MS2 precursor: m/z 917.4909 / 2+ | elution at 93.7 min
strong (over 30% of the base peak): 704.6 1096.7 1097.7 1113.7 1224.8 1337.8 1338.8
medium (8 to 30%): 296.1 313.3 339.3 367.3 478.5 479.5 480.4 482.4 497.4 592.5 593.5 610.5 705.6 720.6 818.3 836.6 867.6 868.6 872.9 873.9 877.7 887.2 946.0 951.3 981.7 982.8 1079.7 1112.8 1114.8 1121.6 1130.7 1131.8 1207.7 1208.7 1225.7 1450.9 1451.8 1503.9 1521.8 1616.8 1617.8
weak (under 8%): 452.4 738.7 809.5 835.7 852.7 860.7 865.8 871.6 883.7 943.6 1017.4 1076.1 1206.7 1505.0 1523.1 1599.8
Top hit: QALALLQDNYPEFIAK, probability 99%
Intensity explained: 82%
Bonds covered: 10 of 15
Precursor neutral mass: 1832.967 Da
Residues the ladder does not order: Q1-A2, P11-E12, F13-K16
Matched peaks: 313.3 -> b3, 367.3 -> b4-NH3, 478.5 -> y4, 479.5 -> b5-H2O, 480.4 -> b5-NH3, 482.4 -> y8-H2O²⁺, 497.4 -> b5, 592.5 -> b6-H2O, 593.5 -> b6-NH3, 610.5 -> b6, 704.6 -> y6, 705.6 -> y6+i, 720.6 -> b7-H2O, 738.7 -> b7, 818.3 -> y14²⁺, 835.7 -> b8-H2O, 836.6 -> b8-NH3, 867.6 -> y7, 868.6 -> y7+i, 981.7 -> y8, 982.8 -> y8+i, 1079.7 -> y9-NH3, 1096.7 -> y9, 1097.7 -> y9+i, 1112.8 -> b10-H2O, 1113.7 -> b10-NH3, 1114.8 -> b10-NH3+i, 1130.7 -> b10, 1131.8 -> b10+i, 1206.7 -> y10-H2O, 1207.7 -> y10-NH3, 1208.7 -> y10-NH3+i, 1224.8 -> y10, 1225.7 -> y10+i, 1337.8 -> y11, 1338.8 -> y11+i, 1450.9 -> y12, 1451.8 -> y12+i, 1503.9 -> b13 or y13-H2O, 1521.8 -> y13, 1599.8 -> b14-NH3

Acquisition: The study's record names Triticum aestivum and [Pennisetum] glaucum subsp. monodii. Experimental condition: extract: total protein, SDS-PAGE pre-fractionated, in-gel tryptic digest. The digesting enzyme was trypsin. MS/MS on LTQ Orbitrap Elite, fragmentation by CID. Low-resolution MS/MS; allow 0.5 m/z on fragment masses.